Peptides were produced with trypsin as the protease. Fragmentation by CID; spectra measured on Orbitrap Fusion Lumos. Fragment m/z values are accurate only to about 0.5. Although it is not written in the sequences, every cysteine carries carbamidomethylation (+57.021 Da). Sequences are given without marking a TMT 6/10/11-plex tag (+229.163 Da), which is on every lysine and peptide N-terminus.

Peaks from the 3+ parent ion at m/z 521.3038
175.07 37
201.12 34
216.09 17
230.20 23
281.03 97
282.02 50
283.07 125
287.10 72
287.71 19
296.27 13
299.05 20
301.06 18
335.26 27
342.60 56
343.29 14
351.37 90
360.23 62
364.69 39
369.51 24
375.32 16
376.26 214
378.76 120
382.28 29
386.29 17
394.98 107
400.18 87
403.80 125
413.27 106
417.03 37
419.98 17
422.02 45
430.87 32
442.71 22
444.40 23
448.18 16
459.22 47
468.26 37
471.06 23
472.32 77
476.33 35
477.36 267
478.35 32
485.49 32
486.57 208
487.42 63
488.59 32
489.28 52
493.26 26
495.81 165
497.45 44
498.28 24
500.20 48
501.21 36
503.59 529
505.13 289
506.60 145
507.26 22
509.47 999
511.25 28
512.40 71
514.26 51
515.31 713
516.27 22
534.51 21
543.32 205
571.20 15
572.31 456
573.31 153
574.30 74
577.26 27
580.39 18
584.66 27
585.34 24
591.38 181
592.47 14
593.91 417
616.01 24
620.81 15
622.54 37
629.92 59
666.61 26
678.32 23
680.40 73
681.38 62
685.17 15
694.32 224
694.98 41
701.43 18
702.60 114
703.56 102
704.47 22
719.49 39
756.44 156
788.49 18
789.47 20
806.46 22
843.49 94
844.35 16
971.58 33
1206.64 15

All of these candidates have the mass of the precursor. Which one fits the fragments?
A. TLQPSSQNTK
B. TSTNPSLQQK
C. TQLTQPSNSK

TLQPSSQNTK (A).

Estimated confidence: secure, 99%
Interpreted peaks: 376.26: y1+ | 477.36: y2+ | 591.38: y3+ | 719.49: y4+ | 360.23: y4++ | 806.46: y5+ | 403.80: y5++ | 495.81: y7++ | 444.40: b2+ | 572.31: b3+ | 756.44: b5+ | 378.76: b5++ | 843.49: b6+ | 971.58: b7+ | 486.57: b7++ | 543.32: b8++ | 593.91: b9++ | 413.27: b6-H2O++ | 515.31: precursor-H2O+++ | 478.35: y2+ 13C | 592.47: y3+ 13C | 844.35: b6+ 13C